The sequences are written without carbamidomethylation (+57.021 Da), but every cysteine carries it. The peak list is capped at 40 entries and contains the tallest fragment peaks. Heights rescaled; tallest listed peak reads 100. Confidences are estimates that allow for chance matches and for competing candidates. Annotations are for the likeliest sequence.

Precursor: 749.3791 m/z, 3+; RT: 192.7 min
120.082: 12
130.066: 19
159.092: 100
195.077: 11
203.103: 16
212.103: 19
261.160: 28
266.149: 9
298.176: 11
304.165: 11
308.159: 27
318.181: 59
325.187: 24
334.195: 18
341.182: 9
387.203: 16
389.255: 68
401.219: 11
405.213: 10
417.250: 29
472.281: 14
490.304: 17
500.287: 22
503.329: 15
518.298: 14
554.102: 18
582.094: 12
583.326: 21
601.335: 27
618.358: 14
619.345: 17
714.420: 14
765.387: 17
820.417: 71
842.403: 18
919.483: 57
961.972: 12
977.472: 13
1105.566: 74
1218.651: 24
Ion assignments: 503.329 [y(4)], 618.358 [y(5) +D], 820.417 [y(7) +SD], 919.483 [y(8) +V], 1105.566 [y(9) +W], 1218.651 [y(10) +L], 212.103 [b(2) +NP], 325.187 [b(3) +L], 842.403 [b(8)], 601.335 [y(5)-NH3], 195.077 [b(2)-NH3], 308.159 [b(3)-NH3], 298.176 [internal PLS], 159.092 [imm. W]
Proposed peptide: NPLSTSNQWLWVSDDTVRK - 99%
Bond coverage: 9 of 18
Species: Homo sapiens
Stretches of unproven order: N1-P2, S4-Q8, S13-D14, T16-K19

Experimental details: Biological source: Homo sapiens. Conditions of this sample: strain: HEK293T; material: cells; method: Q Exactive, data-dependent MS/MS. Digestion: trypsin. The experiment used HCD for fragmentation.